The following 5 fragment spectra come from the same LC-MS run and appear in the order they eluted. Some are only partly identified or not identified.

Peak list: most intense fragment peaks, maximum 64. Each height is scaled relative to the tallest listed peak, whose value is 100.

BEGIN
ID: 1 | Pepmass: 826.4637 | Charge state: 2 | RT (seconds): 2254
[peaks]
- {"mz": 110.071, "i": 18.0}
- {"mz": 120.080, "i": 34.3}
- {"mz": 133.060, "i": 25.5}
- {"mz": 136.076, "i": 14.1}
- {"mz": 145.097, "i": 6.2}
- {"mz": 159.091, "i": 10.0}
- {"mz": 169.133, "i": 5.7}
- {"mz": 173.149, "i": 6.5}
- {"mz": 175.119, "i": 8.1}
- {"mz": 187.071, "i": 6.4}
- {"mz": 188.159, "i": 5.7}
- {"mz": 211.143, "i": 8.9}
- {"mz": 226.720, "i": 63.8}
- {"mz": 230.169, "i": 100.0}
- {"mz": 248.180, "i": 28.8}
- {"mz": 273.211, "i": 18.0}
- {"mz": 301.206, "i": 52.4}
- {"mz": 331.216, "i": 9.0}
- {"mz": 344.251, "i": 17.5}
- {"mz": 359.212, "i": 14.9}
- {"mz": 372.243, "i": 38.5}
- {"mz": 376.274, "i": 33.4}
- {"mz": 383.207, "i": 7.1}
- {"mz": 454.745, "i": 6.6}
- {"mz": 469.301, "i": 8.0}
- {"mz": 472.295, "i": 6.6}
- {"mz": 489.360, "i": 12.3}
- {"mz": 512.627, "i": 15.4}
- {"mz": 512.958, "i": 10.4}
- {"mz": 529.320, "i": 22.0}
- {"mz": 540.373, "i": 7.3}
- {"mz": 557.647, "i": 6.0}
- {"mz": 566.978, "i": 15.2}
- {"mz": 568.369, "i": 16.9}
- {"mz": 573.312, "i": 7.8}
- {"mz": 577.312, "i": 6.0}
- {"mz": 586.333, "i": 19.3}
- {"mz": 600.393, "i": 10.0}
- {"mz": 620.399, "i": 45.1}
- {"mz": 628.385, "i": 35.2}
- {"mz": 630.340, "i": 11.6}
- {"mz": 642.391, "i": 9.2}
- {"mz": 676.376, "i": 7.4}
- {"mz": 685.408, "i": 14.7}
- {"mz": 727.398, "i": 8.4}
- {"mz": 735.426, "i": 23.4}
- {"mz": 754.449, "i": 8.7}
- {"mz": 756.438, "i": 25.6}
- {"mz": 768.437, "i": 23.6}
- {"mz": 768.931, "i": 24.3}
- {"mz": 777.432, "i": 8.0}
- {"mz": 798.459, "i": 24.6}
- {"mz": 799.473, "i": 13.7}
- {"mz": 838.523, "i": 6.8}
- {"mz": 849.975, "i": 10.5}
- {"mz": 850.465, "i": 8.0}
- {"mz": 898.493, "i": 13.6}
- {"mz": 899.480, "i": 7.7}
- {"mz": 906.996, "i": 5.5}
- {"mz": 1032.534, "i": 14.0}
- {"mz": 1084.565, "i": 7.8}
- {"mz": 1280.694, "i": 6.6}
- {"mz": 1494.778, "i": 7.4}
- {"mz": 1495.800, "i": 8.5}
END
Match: [TMT6plex]-AAPVWYN[Deamidated]MLK[TMT6plex] (confidence 99%)
Elemental formula: C73[13C]8H124N14[15N]2O18S | Theoretical neutral mass: 1650.9209 Da | Precursor error: -4.9 ppm | Share of listed intensity explained: 43% | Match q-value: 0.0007
Fragment ions:
230.169: tag ion
301.206: b1
620.399: y3
372.243: b2
376.274: y1
735.426: y4
273.211: a1
344.251: a2
568.369: b4
136.076: Imm-Y
1032.534: b7
898.493: y5
489.360: y2
159.091: Imm-W
754.449: b5
469.301: b3
1084.565: y6
899.480: b6-18
676.376: y9^2+
540.373: a4
383.207: internal PVW
1280.694: y8

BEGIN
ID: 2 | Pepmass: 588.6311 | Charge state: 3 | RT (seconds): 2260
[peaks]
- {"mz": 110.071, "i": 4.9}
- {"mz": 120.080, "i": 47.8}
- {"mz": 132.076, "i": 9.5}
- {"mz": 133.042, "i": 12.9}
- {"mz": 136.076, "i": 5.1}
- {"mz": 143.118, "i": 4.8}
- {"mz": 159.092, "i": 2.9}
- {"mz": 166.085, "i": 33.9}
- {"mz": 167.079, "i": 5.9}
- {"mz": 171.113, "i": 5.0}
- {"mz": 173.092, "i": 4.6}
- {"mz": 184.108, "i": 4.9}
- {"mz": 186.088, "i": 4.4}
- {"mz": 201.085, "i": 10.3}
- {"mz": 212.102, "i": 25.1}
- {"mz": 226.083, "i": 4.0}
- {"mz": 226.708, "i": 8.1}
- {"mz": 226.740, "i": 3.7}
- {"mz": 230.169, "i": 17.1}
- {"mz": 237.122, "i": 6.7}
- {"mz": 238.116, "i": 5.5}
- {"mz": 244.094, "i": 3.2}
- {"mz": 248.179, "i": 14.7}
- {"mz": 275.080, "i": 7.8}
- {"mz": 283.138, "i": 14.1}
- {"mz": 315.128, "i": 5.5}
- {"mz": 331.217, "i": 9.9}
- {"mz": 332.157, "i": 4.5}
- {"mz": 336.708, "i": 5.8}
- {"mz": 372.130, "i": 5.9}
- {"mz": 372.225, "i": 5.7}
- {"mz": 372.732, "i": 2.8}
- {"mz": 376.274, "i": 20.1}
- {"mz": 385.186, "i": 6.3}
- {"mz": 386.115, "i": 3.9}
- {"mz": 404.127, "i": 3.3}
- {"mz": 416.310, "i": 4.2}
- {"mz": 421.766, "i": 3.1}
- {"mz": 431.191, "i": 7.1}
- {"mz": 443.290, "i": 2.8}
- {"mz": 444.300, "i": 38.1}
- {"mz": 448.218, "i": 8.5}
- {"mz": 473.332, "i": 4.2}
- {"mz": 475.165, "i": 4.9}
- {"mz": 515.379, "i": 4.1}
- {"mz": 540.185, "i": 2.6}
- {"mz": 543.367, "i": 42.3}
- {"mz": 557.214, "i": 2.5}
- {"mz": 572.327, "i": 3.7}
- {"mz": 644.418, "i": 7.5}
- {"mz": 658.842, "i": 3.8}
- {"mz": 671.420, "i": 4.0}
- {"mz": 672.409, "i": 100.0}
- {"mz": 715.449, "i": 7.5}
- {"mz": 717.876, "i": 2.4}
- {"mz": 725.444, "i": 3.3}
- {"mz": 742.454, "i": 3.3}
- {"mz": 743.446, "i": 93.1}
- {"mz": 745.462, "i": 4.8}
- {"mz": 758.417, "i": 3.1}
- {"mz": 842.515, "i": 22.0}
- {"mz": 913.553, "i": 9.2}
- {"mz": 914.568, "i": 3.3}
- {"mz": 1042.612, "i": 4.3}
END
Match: [TMT6plex]-TLVEAVAENC[Carbamidomethyl]PNAF (confidence 99%)
Elemental formula: C74[13C]4H123N18[15N]O25S | Theoretical neutral mass: 1762.8763 Da | Precursor error: -2.7 ppm | Share of listed intensity explained: 79% | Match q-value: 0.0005
Fragment ions:
672.409: b4
743.446: b5
120.080: Imm-F
543.367: b3
444.300: b2
166.085: y1
212.102: internal PN
842.515: b6
230.169: tag ion
283.138: internal PNA
133.042: Imm-C(cam)
201.085: internal EA
331.217: b1
913.553: b7
448.218: y4
275.080: internal NC[Carbamidomethyl]
715.449: a5
644.418: a4
431.191: y4-17
237.122: y2
372.130: internal NC[Carbamidomethyl]P
315.128: internal AEN
171.113: internal AV
184.108: internal PN-28
475.165: internal AENC[Carbamidomethyl]
143.118: internal AV-28
173.092: internal EA-28
186.088: internal NA
416.310: a2
515.379: a3
226.083: internal EN-18
386.115: internal ENC[Carbamidomethyl]-18
914.568: b7 13C
404.127: internal ENC[Carbamidomethyl]
244.094: internal EN

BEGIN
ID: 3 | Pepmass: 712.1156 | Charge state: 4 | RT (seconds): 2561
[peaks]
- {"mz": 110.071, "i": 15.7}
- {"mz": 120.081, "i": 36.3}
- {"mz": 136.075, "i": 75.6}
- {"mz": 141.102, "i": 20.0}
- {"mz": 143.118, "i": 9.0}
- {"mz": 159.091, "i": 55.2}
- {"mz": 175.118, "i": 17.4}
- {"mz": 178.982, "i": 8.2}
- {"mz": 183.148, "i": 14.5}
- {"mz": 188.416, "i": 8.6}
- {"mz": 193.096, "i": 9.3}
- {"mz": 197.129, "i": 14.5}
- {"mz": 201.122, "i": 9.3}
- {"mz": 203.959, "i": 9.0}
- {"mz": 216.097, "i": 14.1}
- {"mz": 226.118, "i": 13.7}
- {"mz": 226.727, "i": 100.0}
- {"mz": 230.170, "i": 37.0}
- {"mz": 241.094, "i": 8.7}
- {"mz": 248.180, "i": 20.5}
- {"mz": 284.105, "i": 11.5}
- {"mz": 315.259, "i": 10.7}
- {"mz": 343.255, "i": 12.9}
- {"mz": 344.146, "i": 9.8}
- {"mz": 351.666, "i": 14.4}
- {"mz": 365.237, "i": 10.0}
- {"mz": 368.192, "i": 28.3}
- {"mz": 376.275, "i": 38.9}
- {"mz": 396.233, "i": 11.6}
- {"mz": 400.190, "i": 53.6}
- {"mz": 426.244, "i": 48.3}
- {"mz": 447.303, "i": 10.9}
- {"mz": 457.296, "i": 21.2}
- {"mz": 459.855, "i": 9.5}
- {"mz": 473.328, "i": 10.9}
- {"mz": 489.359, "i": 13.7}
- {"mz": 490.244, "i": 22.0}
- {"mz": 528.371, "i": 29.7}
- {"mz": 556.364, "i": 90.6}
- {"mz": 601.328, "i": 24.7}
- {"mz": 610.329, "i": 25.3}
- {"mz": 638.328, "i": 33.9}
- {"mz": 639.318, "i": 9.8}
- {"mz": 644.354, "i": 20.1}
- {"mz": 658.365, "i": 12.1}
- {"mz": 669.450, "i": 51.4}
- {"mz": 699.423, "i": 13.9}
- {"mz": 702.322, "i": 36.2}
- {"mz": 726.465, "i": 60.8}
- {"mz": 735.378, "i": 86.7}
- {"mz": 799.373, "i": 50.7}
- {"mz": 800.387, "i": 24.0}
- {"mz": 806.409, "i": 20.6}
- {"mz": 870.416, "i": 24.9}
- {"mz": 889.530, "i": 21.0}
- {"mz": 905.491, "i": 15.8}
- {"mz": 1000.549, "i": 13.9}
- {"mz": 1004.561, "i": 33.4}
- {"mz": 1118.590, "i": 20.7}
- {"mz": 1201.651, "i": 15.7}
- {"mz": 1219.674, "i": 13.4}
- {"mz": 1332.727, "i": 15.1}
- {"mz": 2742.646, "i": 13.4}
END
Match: [TMT6plex]-IGGVIGYDNTLWNGSVVAPPDAPM[Oxidation]R via the M+1 peak (confidence 80%) / [TMT6plex]-IGGVIGYDNTLWN[Deamidated]GSVVAPPDAPM[Oxidation]R (confidence 15%)
A deamidated peptide is hard to tell from a heavier isotope of the unmodified one.
From protein: Caffeoyl-CoA O-methyltransferase 1 (CCOAOMT1, O49499) | Residues: 194-218 | Organism: Arabidopsis thaliana
Fragment ions for the first candidate:
556.364: b4
735.378: y7-64
136.075: Imm-Y
726.465: b6
159.091: Imm-W
400.190: y7^2+
669.450: b5
799.373: y7
426.244: y4-64
230.170: tag ion
702.322: y6
638.328: y6-64
1004.561: b8
528.371: a4
368.192: y7-64^2+
870.416: y8
800.387: y7 13C
490.244: y4
457.296: b3
889.530: b7
1118.590: b9
806.409: y8-64
175.118: y1
905.491: y9-64
1201.651: b10-18
1332.727: b11
351.666: y6^2+
216.097: internal NT
343.255: b1
315.259: a1

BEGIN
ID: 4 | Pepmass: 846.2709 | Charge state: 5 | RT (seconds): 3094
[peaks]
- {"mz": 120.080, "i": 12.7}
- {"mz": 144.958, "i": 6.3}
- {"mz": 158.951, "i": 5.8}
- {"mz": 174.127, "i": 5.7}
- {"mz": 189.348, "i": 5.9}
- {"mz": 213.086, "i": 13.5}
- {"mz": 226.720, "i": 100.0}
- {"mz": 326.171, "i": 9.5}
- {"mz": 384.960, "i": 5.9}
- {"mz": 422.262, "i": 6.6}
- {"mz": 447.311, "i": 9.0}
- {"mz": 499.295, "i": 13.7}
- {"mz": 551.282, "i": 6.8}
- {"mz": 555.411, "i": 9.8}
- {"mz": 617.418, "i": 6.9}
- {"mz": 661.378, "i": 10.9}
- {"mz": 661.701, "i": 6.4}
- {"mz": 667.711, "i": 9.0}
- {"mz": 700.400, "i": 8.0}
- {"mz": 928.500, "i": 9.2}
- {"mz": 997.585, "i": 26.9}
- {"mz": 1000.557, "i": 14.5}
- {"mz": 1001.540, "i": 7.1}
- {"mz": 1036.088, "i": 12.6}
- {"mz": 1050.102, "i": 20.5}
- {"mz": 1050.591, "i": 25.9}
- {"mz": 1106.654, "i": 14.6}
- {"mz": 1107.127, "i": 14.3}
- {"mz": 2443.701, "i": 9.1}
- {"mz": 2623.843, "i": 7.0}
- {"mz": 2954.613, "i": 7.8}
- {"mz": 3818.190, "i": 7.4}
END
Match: [TMT6plex]-LLVPDHIPRPPYVESGVLPDISSEFQIPGPEGIAK[TMT6plex] via the M+2 peak (confidence 90%)
Elemental formula: C190[13C]8H312N44[15N]2O55 | Theoretical neutral mass: 4224.3240 Da | Share of listed intensity explained: 43% | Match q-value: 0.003
Fragment ions:
997.585: y8
1050.591: b17^2+ 13C
1050.102: b17^2+
1106.654: b18^2+
1000.557: b16^2+
499.295: y8^2+
120.080: Imm-F
555.411: b3
326.171: internal LPD
447.311: y2
700.400: b17^3+
617.418: y4
551.282: internal PGPEGI
422.262: y6^2+

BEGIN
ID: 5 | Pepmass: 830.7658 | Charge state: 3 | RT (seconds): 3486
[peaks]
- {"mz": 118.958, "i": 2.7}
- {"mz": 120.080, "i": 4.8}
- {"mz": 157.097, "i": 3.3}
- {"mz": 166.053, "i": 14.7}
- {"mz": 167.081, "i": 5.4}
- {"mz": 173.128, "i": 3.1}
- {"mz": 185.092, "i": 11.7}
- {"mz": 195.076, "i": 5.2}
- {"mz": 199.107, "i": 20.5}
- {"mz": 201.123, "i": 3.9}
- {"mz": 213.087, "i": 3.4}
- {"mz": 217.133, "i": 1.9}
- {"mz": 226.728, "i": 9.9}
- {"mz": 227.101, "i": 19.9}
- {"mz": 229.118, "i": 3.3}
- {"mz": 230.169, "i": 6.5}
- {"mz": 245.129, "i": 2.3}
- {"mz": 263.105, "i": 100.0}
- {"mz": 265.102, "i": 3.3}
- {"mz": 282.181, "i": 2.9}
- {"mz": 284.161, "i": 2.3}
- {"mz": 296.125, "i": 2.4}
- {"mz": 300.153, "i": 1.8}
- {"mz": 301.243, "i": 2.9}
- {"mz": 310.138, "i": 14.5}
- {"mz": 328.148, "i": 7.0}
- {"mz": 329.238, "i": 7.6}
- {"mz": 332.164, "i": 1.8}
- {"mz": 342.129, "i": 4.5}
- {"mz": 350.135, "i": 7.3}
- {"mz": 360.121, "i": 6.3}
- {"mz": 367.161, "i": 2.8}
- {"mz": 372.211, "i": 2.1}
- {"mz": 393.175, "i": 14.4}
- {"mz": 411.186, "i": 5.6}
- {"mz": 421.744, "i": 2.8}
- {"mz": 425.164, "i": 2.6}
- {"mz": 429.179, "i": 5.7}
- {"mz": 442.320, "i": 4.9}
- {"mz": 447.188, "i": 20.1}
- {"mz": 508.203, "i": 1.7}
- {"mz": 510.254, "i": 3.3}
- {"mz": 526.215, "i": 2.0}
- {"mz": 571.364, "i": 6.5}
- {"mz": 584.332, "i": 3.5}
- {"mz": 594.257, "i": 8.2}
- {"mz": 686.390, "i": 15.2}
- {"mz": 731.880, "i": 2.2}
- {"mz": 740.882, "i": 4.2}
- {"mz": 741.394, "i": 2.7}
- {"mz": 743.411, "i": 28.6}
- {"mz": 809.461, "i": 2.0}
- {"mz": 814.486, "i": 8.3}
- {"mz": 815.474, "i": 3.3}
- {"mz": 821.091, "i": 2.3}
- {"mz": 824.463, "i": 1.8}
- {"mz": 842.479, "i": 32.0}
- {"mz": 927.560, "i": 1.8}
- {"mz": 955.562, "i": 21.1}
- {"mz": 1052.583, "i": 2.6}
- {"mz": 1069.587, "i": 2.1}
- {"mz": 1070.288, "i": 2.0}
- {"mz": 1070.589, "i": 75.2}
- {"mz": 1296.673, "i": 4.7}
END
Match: [TMT6plex]-VLEDGVLDPETTVVSIFPSPM[Oxidation] (confidence 99%)
Elemental formula: C109[13C]4H181N22[15N]O37S | Theoretical neutral mass: 2489.2814 Da | Precursor error: -2.3 ppm | Share of listed intensity explained: 83% | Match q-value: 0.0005
Fragment ions:
263.105: y2
1070.589: b8
842.479: b6
743.411: b5
955.562: b7
199.107: y2-64
447.188: y4
227.101: internal PE
686.390: b4
166.053: y1
310.138: internal PET-18
185.092: internal PS
814.486: a6
594.257: y5
329.238: b1
350.135: y3
328.148: internal PET
571.364: b3
230.169: tag ion
429.179: y4-18
167.081: internal PS-18
442.320: b2
120.080: Imm-F
1296.673: b10
342.129: internal DPE
201.123: internal TV
213.087: internal DP
157.097: internal GV
229.118: internal LD
173.128: internal TV-28
301.243: a1
1052.583: b8-18
245.129: internal FP
217.133: internal FP-28
332.164: internal FPS
927.560: a7
824.463: b6-18

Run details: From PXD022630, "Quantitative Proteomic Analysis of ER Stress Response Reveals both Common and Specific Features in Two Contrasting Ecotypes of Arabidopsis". Sample from Arabidopsis thaliana. Sample details: material: whole seedlings. Digest: trypsin. Instrument = Q Exactive; fragmentation = HCD.